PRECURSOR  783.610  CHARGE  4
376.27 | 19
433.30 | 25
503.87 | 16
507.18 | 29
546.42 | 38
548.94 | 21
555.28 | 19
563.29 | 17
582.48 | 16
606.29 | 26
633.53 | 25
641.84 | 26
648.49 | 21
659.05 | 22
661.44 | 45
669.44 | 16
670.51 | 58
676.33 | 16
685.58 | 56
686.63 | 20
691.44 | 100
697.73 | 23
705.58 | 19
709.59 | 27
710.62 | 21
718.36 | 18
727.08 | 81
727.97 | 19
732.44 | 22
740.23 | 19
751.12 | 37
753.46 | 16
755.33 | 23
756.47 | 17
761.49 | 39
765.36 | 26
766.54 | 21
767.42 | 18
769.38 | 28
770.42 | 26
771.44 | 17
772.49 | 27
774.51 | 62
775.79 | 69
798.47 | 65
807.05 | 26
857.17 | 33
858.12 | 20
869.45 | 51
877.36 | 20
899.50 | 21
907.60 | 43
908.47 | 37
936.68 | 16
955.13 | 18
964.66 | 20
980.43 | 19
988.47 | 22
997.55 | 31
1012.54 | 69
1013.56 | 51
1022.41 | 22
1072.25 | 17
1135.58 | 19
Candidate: [+229.1629]-EAQNTC[+125.0477]AMLTTFN[+0.9840]EVDMSNIQEMR [outside chance]; else [+229.1629]-EAQN[+0.9840]TC[+125.0477]AMLTTFNEVDMSNIQEMR [outside chance]; else [+229.1629]-EAQ[+0.9840]NTC[+125.0477]AMLTTFNEVDMSNIQEMR [outside chance]; else [+229.1629]-EAQNTC[+125.0477]AMLTTFNEVDMSNIQEMR isolated at M+1 [outside chance]
Observed mass: 3130.411 Da
Peak annotations (best match): 563.29 -> y(4) | 676.33 -> y(5) | 877.36 -> y(7) | 755.33 -> b(5)-H2O

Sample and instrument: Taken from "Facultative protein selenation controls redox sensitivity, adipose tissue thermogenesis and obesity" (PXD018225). The sample comes from Mus musculus. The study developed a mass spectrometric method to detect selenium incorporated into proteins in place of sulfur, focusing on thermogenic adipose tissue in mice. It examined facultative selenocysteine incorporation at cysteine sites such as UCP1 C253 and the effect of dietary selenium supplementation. The digestion used trypsin. Acquisition details: instrument LTQ Orbitrap Velos, fragmentation CID. The fragment scans are low resolution (about ±0.5 m/z).